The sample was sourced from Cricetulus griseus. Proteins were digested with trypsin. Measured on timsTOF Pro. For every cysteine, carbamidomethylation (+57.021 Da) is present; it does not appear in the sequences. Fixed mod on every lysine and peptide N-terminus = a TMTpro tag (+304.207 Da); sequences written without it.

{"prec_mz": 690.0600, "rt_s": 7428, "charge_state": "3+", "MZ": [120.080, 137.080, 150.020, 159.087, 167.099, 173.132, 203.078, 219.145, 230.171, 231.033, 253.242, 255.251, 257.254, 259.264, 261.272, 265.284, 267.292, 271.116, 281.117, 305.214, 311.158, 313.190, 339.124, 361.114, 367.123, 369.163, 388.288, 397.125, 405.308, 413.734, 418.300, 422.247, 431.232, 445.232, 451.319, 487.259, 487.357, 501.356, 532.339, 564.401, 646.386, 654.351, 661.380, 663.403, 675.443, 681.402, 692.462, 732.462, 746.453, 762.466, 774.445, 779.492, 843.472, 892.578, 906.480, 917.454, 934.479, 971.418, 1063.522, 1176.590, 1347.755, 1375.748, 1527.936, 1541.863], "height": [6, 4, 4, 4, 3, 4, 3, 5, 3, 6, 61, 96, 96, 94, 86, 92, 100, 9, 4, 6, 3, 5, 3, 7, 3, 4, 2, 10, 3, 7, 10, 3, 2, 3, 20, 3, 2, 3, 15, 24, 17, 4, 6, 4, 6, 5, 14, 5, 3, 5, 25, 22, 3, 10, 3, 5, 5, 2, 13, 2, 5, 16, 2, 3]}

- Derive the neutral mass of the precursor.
  2067.158 Da, the result of (m/z minus 1.00728) times 3.

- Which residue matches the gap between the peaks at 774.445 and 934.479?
  The two peaks differ by 160.034; this matches cysteine (C) with carbamidomethylation, residue mass 160.031.

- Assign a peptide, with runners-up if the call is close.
  LNNQCELLSQLK
Assignment confidence: firm

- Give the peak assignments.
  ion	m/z
intact tag	305.21
b1	418.30
y1	451.32
b2	532.34
y2	564.40
b3	646.39
y3-NH3	675.44
y3	692.46
y4-NH3	762.47
b4	774.45
y4	779.49
y5	892.58
a5	906.48
b5-NH3	917.45
b5	934.48
b6	1063.52
b7	1176.59

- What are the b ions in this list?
  b1, b2, b3, b4, b5, b6 and b7.

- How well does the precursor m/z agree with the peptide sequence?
  Theory gives m/z 690.0621; the error is then -3.0 ppm.